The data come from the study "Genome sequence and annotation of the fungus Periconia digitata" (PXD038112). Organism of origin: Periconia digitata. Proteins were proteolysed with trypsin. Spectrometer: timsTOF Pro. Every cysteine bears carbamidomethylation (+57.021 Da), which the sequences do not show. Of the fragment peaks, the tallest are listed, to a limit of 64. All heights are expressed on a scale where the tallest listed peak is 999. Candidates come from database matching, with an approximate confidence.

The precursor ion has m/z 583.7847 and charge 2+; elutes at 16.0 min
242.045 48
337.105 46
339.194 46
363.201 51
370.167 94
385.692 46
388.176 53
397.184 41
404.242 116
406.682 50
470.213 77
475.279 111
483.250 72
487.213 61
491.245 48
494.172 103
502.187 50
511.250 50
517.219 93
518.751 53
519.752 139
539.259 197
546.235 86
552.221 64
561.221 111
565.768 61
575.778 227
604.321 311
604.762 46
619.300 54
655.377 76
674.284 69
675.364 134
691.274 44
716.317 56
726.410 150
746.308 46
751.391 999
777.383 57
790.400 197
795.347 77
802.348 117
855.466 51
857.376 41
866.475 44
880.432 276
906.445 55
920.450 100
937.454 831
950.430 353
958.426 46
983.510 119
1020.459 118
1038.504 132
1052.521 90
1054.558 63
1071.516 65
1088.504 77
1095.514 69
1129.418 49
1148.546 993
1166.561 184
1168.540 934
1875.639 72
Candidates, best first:
1. AGTGEFEAGISK, near certain, 99%
Modifications: none
Calculated mass: 1165.5615 Da
Explained intensity: 41%
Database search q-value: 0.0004
Peak identities: y4 404.24, y5 475.28, y10-NH3 2+ 511.25, y10 2+ 519.75, y11-H2O 2+ 539.26, y6 604.32, b7-H2O 674.28, y7 751.39, b9-H2O 802.35, y8 880.43, y9-NH3 920.45, y9 937.45, b11 1020.46, y10 1038.50, y11 1095.51, p 1166.56